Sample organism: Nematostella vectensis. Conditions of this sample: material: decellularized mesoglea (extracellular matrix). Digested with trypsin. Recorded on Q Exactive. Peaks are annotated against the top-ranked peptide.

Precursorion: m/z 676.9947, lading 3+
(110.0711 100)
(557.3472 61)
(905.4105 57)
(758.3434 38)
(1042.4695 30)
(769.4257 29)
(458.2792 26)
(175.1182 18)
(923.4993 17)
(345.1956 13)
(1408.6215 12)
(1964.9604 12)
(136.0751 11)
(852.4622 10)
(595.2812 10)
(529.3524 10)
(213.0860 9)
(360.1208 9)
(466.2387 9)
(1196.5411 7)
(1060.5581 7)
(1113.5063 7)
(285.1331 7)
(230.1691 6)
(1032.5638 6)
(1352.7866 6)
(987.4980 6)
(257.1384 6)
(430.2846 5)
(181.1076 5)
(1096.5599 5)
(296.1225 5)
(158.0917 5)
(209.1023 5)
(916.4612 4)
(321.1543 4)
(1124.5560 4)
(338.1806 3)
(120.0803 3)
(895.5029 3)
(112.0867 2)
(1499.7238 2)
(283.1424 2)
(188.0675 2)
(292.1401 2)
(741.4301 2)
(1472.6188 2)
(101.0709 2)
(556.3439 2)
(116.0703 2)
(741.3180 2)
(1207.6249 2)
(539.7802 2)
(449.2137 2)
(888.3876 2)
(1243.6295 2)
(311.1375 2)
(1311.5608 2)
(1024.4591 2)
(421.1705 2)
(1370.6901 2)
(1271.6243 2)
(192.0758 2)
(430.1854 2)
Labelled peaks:
  175.1182 y1
  338.1806 y2
  466.2387 y3
  595.2812 y4
  758.3434 y5
  905.4105 y6
  1042.4695 y7
  1113.5063 y8
  1472.6188 y11
  345.1956 b1
  458.2792 b2
  557.3472 b3
  769.4257 b5
  916.4612 b6
  987.4980 b7
  1124.5560 b8
  1271.6243 b9
  158.0917 y1-NH3
  321.1543 y2-NH3
  449.2137 y3-NH3
  741.3180 y5-NH3
  888.3876 y6-NH3
  1024.4591 y7-H2O
  1196.5411 y9-CH4SO
  1311.5608 y10-CH4SO
  1408.6215 y11-CH4SO
  852.4622 b6-CH4SO
  923.4993 b7-CH4SO
  1060.5581 b8-CH4SO
  1207.6249 b9-CH4SO
  1370.6901 b10-CH4SO
  1499.7238 b11-CH4SO
  430.2846 a2
  529.3524 a3
  741.4301 a5
  1096.5599 a8
  1243.6295 a9
  181.1076 internal AH-CO
  209.1023 internal AH
  213.0860 internal PD
  257.1384 internal HF-CO
  283.1424 internal FY-CO
  285.1331 internal HF
  311.1375 internal FY
  360.1208 internal PDM(+15.99)
  421.1705 internal YEQ
  101.0709 imm. Q
  110.0711 imm. H
  112.0867 imm. R-NH3
  120.0803 imm. F
  136.0751 imm. Y
  230.1691 intact tag
Potential peptides:
1. (+229.16)-DLVPDM(+15.99)AHFYEQYR, probability 99%
Elemental formula: C89[13C]4H134N21[15N]O27S
Theoretical neutral mass: 2027.9614 Da
Precursor error: +0.4 ppm
Cleavages seen: 12 of 13
Taxon: Nematostella vectensis
Neutral mass: 2027.962 Da